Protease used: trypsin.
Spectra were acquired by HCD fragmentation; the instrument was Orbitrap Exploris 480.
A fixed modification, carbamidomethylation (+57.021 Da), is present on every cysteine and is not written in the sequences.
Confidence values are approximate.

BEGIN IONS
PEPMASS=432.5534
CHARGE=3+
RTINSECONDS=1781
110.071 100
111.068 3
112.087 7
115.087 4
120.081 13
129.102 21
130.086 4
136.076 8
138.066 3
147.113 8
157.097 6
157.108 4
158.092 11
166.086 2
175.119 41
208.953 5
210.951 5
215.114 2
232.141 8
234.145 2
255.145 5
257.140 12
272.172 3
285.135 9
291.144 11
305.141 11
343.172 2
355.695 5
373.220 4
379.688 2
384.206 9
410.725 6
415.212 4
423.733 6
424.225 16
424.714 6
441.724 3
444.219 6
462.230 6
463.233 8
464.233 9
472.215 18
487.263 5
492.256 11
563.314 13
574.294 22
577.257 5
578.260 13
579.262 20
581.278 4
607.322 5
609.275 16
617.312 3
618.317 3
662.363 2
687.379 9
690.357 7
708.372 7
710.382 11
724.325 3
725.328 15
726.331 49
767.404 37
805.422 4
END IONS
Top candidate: RGEEHLSNTPR 0.99
PTMs: none
Formula: C52H86N20O19
Precursor error: +0.4 ppm
Explained intensity: 39%
Termini: one end was not made by the enzyme
Residues whose order the peaks leave open: R1-E3
Annotation: 175.119 y1, 272.172 y2, 373.220 y3, 487.263 y4, 574.294 y5, 687.379 y6, 343.172 b3, 472.215 b4, 609.275 b5, 305.141 b5++, 157.108 y1-H2O, 158.092 y1-NH3, 255.145 y2-NH3, 444.219 a4, 581.278 a5, 110.071 imm. H, 112.087 imm. R-NH3